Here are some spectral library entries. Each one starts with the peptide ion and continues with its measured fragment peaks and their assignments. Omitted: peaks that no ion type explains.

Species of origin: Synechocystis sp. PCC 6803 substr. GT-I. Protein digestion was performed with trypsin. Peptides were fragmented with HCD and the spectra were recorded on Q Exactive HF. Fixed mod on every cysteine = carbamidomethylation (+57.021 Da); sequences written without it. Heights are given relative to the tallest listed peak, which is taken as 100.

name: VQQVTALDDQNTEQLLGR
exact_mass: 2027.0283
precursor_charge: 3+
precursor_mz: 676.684
msms:
  - mz: 232.140
    intensity: 100
    ann: "y2"
  - mz: 228.134
    intensity: 68
    ann: "b2"
  - mz: 356.193
    intensity: 64
    ann: "b3"
  - mz: 715.410
    intensity: 59
    ann: "y6"
  - mz: 816.457
    intensity: 58
    ann: "y7"
  - mz: 345.225
    intensity: 52
    ann: "y3"
  - mz: 930.500
    intensity: 50
    ann: "y8"
  - mz: 586.367
    intensity: 43
    ann: "y5"
  - mz: 458.309
    intensity: 40
    ann: "y4"
  - mz: 155.081
    intensity: 30
    ann: "internal TA-H2O"
  - mz: 211.108
    intensity: 26
    ann: "b2-NH3"
  - mz: 627.346
    intensity: 23
    ann: "b6"
  - mz: 455.261
    intensity: 21
    ann: "b4"
  - mz: 913.477
    intensity: 20
    ann: "y8-NH3"
  - mz: 200.140
    intensity: 19
    ann: "a2"
  - mz: 175.119
    intensity: 19
    ann: "y1"
  - mz: 1271.591
    intensity: 17
    ann: "y11-NH3"
  - mz: 1288.613
    intensity: 15
    ann: "y11"
  - mz: 609.336
    intensity: 13
    ann: "b6-H2O"
  - mz: 257.125
    intensity: 13
    ann: "internal QQ"
  - mz: 740.433
    intensity: 12
    ann: "b7"
  - mz: 244.093
    intensity: 11
    ann: "internal DQ"
  - mz: 1058.557
    intensity: 10
    ann: "y9"
  - mz: 912.489
    intensity: 10
    ann: "y8-H2O"
  - mz: 339.166
    intensity: 9
    ann: "b3-NH3"
  - mz: 173.092
    intensity: 9
    ann: "internal TA"
  - mz: 1156.561
    intensity: 8
    ann: "y10-NH3"
  - mz: 215.114
    intensity: 8
    ann: "y2-NH3"
  - mz: 231.062
    intensity: 8
    ann: "internal DD"
  - mz: 538.299
    intensity: 8
    ann: "b5-H2O"
  - mz: 344.145
    intensity: 8
    ann: "internal LDD"
  - mz: 216.098
    intensity: 8
    ann: "internal NT"
  - mz: 1270.600
    intensity: 8
    ann: "y11-H2O"
  - mz: 359.119
    intensity: 7
    ann: "internal DDQ"
  - mz: 400.219
    intensity: 7
    ann: "y7-NH3++"
  - mz: 520.778
    intensity: 7
    ann: "y9-H2O++"
  - mz: 1173.580
    intensity: 7
    ann: "y10"
  - mz: 338.183
    intensity: 7
    ann: "b3-H2O"
  - mz: 229.118
    intensity: 7
    ann: "internal LD"
  - mz: 569.340
    intensity: 7
    ann: "y5-NH3"
  - mz: 891.955
    intensity: 6
    ann: "y16-H2O++"
  - mz: 427.266
    intensity: 6
    ann: "a4"
Chance of being right: 99%

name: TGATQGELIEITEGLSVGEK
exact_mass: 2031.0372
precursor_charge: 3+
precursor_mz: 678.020
msms:
  - mz: 689.383
    intensity: 100
    ann: "y7"
  - mz: 919.473
    intensity: 95
    ann: "y9"
  - mz: 818.425
    intensity: 58
    ann: "y8"
  - mz: 758.367
    intensity: 46
    ann: "b8"
  - mz: 1000.495
    intensity: 41
    ann: "b10"
  - mz: 519.277
    intensity: 37
    ann: "y5"
  - mz: 333.177
    intensity: 35
    ann: "y3"
  - mz: 1032.558
    intensity: 28
    ann: "y10"
  - mz: 871.453
    intensity: 27
    ann: "b9"
  - mz: 740.357
    intensity: 27
    ann: "b8-H2O"
  - mz: 1161.600
    intensity: 24
    ann: "y11"
  - mz: 645.284
    intensity: 21
    ann: "b7"
  - mz: 215.139
    intensity: 18
    ann: "internal IT"
  - mz: 432.246
    intensity: 18
    ann: "y4"
  - mz: 982.482
    intensity: 17
    ann: "b10-H2O"
  - mz: 632.362
    intensity: 15
    ann: "y6"
  - mz: 853.442
    intensity: 14
    ann: "b9-H2O"
  - mz: 243.134
    intensity: 13
    ann: "internal EL"
  - mz: 230.114
    intensity: 13
    ann: "b3"
  - mz: 231.098
    intensity: 13
    ann: "internal TE"
  - mz: 627.273
    intensity: 12
    ann: "b7-H2O"
  - mz: 197.129
    intensity: 12
    ann: "internal IT-H2O"
  - mz: 159.076
    intensity: 11
    ann: "b2"
  - mz: 800.415
    intensity: 11
    ann: "y8-H2O"
  - mz: 203.103
    intensity: 11
    ann: "internal TE-CO"
  - mz: 199.181
    intensity: 9
    ann: "internal LI-CO"
  - mz: 459.221
    intensity: 9
    ann: "b5"
  - mz: 227.175
    intensity: 9
    ann: "internal LI"
  - mz: 147.113
    intensity: 9
    ann: "y1"
  - mz: 288.119
    intensity: 9
    ann: "internal TEG"
  - mz: 1143.590
    intensity: 8
    ann: "y11-H2O"
  - mz: 441.208
    intensity: 8
    ann: "b5-H2O"
  - mz: 313.151
    intensity: 7
    ann: "b4-H2O"
  - mz: 187.071
    intensity: 6
    ann: "internal GE"
  - mz: 730.371
    intensity: 6
    ann: "a8"
  - mz: 300.155
    intensity: 6
    ann: "internal GEL"
  - mz: 258.145
    intensity: 6
    ann: "y2-H2O"
  - mz: 901.461
    intensity: 6
    ann: "y9-H2O"
  - mz: 1113.577
    intensity: 6
    ann: "b11"
  - mz: 331.161
    intensity: 6
    ann: "b4"
  - mz: 187.144
    intensity: 5
    ann: "internal IT-CO"
  - mz: 213.087
    intensity: 5
    ann: "internal TE-H2O"
  - mz: 225.124
    intensity: 5
    ann: "internal EL-H2O"
  - mz: 356.218
    intensity: 5
    ann: "internal ELI"
  - mz: 276.156
    intensity: 4
    ann: "y2"
Chance of being right: 99%

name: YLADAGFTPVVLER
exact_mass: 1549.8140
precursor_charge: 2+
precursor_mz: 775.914
msms:
  - mz: 249.160
    intensity: 100
    ann: "a2"
  - mz: 1017.574
    intensity: 89
    ann: "y9"
  - mz: 1274.675
    intensity: 68
    ann: "y12"
  - mz: 277.155
    intensity: 63
    ann: "b2"
  - mz: 136.076
    intensity: 60
    ann: "Y immonium"
  - mz: 712.436
    intensity: 60
    ann: "y6"
  - mz: 1088.610
    intensity: 47
    ann: "y10"
  - mz: 813.483
    intensity: 47
    ann: "y7"
  - mz: 1203.638
    intensity: 44
    ann: "y11"
  - mz: 960.551
    intensity: 30
    ann: "y8"
  - mz: 463.220
    intensity: 14
    ann: "b4"
  - mz: 175.119
    intensity: 14
    ann: "y1"
  - mz: 417.246
    intensity: 10
    ann: "y3"
  - mz: 300.155
    intensity: 10
    ann: "internal LAD"
  - mz: 348.192
    intensity: 10
    ann: "b3"
  - mz: 258.109
    intensity: 7
    ann: "internal ADA"
  - mz: 120.081
    intensity: 6
    ann: "F immonium"
  - mz: 516.314
    intensity: 5
    ann: "y4"
  - mz: 506.260
    intensity: 5
    ann: "a5"
  - mz: 187.071
    intensity: 5
    ann: "internal AD"
  - mz: 371.193
    intensity: 4
    ann: "internal LADA"
  - mz: 185.128
    intensity: 3
    ann: "internal LA"
  - mz: 304.162
    intensity: 3
    ann: "y2"
  - mz: 315.130
    intensity: 3
    ann: "internal ADAG"
  - mz: 628.837
    intensity: 3
    ann: "y12-H2O++"
  - mz: 534.257
    intensity: 3
    ann: "b5"
  - mz: 276.135
    intensity: 3
    ann: "internal AGF"
  - mz: 1256.664
    intensity: 3
    ann: "y12-H2O"
  - mz: 157.134
    intensity: 3
    ann: "internal LA-CO"
  - mz: 199.108
    intensity: 3
    ann: "internal TP"
  - mz: 244.093
    intensity: 3
    ann: "internal DAG"
  - mz: 591.280
    intensity: 3
    ann: "b6"
  - mz: 445.209
    intensity: 2
    ann: "b4-H2O"
  - mz: 999.566
    intensity: 2
    ann: "y9-H2O"
  - mz: 615.384
    intensity: 2
    ann: "y5"
Chance of being right: 99%

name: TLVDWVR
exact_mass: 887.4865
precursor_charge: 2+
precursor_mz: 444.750
msms:
  - mz: 187.144
    intensity: 100
    ann: "a2"
  - mz: 674.362
    intensity: 34
    ann: "y5"
  - mz: 215.139
    intensity: 29
    ann: "b2"
  - mz: 460.267
    intensity: 22
    ann: "y3"
  - mz: 575.294
    intensity: 20
    ann: "y4"
  - mz: 86.097
    intensity: 18
    ann: "L/I immonium"
  - mz: 175.119
    intensity: 13
    ann: "y1"
  - mz: 72.082
    intensity: 13
    ann: "V immonium"
  - mz: 88.040
    intensity: 13
    ann: "D immonium"
  - mz: 74.061
    intensity: 6
    ann: "a1"
  - mz: 185.165
    intensity: 5
    ann: "internal LV-CO"
  - mz: 158.093
    intensity: 3
    ann: "y1-NH3"
  - mz: 257.161
    intensity: 2
    ann: "y2-NH3"
  - mz: 159.092
    intensity: 2
    ann: "W immonium"
  - mz: 197.129
    intensity: 2
    ann: "b2-H2O"
  - mz: 401.183
    intensity: 2
    ann: "internal VDW"
  - mz: 213.160
    intensity: 2
    ann: "internal LV"
  - mz: 274.187
    intensity: 2
    ann: "y2"
Chance of being right: 99%

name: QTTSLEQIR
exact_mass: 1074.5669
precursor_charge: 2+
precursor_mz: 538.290
msms:
  - mz: 529.285
    intensity: 100
    ann: "parent-H2O++"
  - mz: 545.306
    intensity: 92
    ann: "y4"
  - mz: 86.097
    intensity: 55
    ann: "L/I immonium"
  - mz: 658.387
    intensity: 54
    ann: "y5"
  - mz: 745.418
    intensity: 26
    ann: "y6"
  - mz: 846.463
    intensity: 25
    ann: "y7"
  - mz: 212.103
    intensity: 23
    ann: "b2-H2O"
  - mz: 416.262
    intensity: 21
    ann: "y3"
  - mz: 175.119
    intensity: 13
    ann: "y1"
Chance of being right: 99%